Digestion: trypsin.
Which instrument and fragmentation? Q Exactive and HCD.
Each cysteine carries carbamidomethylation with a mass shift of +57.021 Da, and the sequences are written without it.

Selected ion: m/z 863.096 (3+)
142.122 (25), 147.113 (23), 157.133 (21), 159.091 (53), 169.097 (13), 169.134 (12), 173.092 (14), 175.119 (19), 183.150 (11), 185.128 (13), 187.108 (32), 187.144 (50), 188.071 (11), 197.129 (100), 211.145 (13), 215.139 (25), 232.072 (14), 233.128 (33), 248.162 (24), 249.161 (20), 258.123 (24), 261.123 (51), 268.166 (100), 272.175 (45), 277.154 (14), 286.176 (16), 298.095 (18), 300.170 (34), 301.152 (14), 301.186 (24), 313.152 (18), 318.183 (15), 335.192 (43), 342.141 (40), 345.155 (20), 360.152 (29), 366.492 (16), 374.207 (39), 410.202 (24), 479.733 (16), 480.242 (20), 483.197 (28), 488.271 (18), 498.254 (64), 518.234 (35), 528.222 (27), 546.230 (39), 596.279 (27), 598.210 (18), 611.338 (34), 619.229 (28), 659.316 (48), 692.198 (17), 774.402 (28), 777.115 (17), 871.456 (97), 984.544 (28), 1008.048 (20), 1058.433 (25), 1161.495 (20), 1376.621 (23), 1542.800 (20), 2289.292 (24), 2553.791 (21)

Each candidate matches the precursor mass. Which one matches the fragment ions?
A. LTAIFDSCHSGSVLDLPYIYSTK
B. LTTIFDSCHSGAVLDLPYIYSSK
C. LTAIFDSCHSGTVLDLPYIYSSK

LTAIFDSCHSGSVLDLPYIYSTK, candidate A. Counting the matched b and y ions gives 11 for A, 2 for B and 4 for C.

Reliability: 99%
Labelled peaks:
147.11,y1
187.14,a2
197.13,b2-H2O
215.14,b2
248.16,y2
268.17,b3-H2O
286.18,b3
335.19,y3
374.21,internal LPY
480.24,y4-H2O
498.25,y4
611.34,y5
774.40,y6
871.46,y7
984.54,y8
1542.80,y14